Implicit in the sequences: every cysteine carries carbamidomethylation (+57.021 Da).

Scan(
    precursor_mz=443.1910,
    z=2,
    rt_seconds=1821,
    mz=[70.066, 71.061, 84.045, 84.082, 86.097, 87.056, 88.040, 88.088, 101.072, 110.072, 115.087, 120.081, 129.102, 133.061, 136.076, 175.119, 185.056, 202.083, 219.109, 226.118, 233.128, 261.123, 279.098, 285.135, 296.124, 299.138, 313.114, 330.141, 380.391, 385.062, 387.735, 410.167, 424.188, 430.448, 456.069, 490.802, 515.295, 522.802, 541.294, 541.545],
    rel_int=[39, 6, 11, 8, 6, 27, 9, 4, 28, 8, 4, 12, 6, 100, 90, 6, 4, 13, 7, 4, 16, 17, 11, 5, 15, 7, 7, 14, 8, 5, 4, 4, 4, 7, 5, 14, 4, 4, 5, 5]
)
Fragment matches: 133.061 -> y1 +N, 296.124 -> y2 +Y, 202.083 -> b2 +SN, 330.141 -> b3 +Q, 279.098 -> y2-NH3, 185.056 -> b2-NH3, 313.114 -> b3-NH3, 410.167 -> b4-NH3, 226.118 -> int. QP, 233.128 -> int. PY-CO, 261.123 -> int. PY, 424.188 -> int. PYY, 70.066 -> imm(P), 84.045 -> imm(Q-NH3), 87.056 -> imm(N), 101.072 -> imm(Q), 136.076 -> imm(Y)
Best hit: SNQPYYN
Certainty: 0.90
Competing matches: none close
Molecular formula: C39H52N10O14
Monoisotopic mass: 884.3664 Da
Matched intensity: 73%
Cleavages seen: 4 of 6
Taxon: Homo sapiens
Termini: one end was not made by the enzyme

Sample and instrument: The sample originates from Homo sapiens. Enzyme: trypsin. Fragmentation used: HCD.